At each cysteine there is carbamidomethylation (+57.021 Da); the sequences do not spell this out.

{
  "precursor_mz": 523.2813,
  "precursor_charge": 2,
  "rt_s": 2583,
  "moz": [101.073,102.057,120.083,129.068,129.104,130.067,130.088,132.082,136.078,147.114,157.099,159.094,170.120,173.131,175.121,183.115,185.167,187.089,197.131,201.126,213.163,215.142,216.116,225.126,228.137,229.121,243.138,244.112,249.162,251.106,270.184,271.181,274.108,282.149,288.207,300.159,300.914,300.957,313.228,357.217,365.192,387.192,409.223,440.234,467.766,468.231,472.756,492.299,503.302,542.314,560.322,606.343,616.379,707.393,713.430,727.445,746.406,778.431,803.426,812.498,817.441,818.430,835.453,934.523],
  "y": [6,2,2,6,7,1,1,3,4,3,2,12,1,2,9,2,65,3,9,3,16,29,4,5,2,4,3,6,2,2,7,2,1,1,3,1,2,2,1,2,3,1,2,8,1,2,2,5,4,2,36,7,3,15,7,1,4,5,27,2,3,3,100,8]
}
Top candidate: EIGWGSQIR
Probability: 0.99
Other candidates: none in contention
Calculated monoisotopic mass: 1044.5352 Da
Explained intensity: 31%
Cleavages seen: 6 of 8
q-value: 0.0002
Precursor neutral mass: 1044.548 Da
Order taken from the database: E1-I2, S6-Q7
What each peak is:
imm Q 101.073
a1 102.057
imm W 159.094
y1 175.121
a2 215.142
b2-H2O 225.126
b2 243.138
y2-NH3 271.181
b3-H2O 282.149
y2 288.207
b3 300.159
y6-NH3²⁺ 365.192
b4-H2O 468.231
y4 503.302
y5-H2O 542.314
y5 560.322
y6 746.406
y7 803.426

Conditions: Sample conditions: material: bacterial cells; medium: meat simulation medium; time: exponential growth phase. Digestion of the proteins employed trypsin. Acquired on Q Exactive HF-X with HCD.